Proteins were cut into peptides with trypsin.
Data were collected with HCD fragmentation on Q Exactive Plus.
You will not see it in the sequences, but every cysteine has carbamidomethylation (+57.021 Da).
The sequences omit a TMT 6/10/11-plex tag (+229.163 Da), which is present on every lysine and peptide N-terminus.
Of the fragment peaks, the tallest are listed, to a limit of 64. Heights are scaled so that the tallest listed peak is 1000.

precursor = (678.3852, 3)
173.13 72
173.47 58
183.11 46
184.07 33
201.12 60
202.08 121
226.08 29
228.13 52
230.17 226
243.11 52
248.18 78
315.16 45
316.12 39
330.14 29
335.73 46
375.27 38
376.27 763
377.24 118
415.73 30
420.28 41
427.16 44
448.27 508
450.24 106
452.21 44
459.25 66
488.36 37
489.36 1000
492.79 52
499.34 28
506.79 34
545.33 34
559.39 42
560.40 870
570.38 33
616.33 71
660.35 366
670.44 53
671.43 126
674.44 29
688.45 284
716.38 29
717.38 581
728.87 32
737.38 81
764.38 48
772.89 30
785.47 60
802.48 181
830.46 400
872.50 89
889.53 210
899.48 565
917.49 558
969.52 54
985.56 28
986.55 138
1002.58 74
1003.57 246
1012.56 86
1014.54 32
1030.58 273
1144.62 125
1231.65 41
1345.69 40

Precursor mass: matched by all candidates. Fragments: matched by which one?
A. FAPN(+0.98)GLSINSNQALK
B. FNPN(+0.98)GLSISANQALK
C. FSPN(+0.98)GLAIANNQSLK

Best fit: A
b and y ion matches: 17 for A, 8 for B and 6 for C.

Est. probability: 99%
Assignments:
  173.13 LS-28 internal
  183.11 LS-18 internal
  184.07 NS-18 internal
  201.12 LS internal
  202.08 NS internal
  228.13 IN internal
  230.17 cleaved tag
  243.11 NQ internal
  315.16 SIN internal
  316.12 NSN internal
  330.14 SNQ internal
  376.27 y1
  377.24 b1
  420.28 a2
  448.27 b2
  489.36 y2
  545.33 b3
  560.40 y3
  660.35 b4
  670.44 y4-18
  671.43 y4-17
  688.45 y4
  717.38 b5
  785.47 y5-17
  830.46 b6
  872.50 y6-17
  889.53 y6
  899.48 b7-18
  917.49 b7
  985.56 y7-18
  986.55 y7-17
  1002.58 a8
  1003.57 y7
  1012.56 b8-18
  1030.58 b8
  1144.62 b9
  1231.65 b10
  1345.69 b11